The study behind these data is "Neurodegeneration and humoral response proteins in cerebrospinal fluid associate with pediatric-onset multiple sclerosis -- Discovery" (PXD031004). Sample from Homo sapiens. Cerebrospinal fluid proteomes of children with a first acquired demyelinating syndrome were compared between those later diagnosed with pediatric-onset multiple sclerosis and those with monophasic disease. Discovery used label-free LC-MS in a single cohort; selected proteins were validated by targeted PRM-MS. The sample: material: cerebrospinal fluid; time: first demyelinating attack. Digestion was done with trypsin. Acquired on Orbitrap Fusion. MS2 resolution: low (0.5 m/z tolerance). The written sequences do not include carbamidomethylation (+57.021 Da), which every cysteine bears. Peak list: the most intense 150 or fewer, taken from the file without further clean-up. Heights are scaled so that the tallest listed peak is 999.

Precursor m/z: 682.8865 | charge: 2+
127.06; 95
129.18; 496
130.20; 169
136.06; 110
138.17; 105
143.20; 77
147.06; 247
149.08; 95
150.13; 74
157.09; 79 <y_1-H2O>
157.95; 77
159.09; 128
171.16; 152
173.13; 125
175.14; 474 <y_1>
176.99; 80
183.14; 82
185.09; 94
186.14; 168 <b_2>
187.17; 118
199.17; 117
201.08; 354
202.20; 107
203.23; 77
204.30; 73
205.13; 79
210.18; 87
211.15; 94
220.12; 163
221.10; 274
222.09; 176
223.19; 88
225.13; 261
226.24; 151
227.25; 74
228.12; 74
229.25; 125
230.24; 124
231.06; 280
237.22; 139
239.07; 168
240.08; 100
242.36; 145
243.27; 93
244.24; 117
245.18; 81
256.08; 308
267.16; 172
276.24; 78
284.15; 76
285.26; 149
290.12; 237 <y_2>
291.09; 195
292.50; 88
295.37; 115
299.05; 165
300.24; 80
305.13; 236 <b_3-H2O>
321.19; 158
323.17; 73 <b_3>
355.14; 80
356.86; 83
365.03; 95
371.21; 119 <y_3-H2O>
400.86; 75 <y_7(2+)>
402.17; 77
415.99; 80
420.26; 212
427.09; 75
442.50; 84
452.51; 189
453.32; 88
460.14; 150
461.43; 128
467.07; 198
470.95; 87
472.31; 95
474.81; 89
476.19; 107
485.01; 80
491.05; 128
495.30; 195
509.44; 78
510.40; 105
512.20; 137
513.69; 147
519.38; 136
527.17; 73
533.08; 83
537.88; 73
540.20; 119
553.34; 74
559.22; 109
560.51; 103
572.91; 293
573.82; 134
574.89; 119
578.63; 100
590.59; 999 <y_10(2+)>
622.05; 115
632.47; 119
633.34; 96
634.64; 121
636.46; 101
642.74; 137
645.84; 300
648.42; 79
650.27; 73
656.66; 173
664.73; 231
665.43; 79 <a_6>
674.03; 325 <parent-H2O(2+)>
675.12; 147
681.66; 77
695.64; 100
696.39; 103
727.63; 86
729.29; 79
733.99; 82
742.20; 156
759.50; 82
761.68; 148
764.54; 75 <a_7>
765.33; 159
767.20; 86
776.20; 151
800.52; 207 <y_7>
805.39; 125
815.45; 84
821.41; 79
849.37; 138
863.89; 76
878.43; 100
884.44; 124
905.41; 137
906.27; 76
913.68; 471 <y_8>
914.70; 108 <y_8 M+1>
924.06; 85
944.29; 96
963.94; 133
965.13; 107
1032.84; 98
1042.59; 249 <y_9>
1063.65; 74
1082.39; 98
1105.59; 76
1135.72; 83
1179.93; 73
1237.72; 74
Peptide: GKHELQVLAVDR
P(correct): 99%
Error: +0.9 ppm; Intensity explained: 19%; Cleavages seen: 6 of 11; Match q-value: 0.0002; Protein: Protocadherin Fat 2 (FAT2, Q9NYQ8); Organism: Homo sapiens; Observed mass: 1363.758 Da; Order not shown by the fragments: G1-K2, Q6-V10